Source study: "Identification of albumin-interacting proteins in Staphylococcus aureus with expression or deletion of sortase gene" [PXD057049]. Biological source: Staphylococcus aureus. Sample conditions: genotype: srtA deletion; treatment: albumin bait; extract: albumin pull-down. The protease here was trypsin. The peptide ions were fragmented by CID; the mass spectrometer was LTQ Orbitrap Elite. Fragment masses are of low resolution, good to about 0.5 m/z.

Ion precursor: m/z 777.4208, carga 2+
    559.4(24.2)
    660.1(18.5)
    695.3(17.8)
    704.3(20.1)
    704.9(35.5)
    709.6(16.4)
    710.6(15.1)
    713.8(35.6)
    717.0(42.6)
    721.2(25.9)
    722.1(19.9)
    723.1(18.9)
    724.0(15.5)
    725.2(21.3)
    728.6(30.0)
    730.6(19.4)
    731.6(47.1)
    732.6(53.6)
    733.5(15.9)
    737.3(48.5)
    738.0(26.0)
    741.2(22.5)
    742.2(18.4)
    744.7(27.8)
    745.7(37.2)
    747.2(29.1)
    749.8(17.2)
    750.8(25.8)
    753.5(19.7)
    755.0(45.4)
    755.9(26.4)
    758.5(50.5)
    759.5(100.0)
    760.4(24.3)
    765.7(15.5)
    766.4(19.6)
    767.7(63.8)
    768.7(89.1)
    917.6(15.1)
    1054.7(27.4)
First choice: LC[Propionamide]VLHEKTPVSEK (55%) or none of these (45%)
Explained peaks:
ion	m/z
y5+	559.4
b6+	766.4
parent-H2O++	768.7
y8+	917.6
y9+	1054.7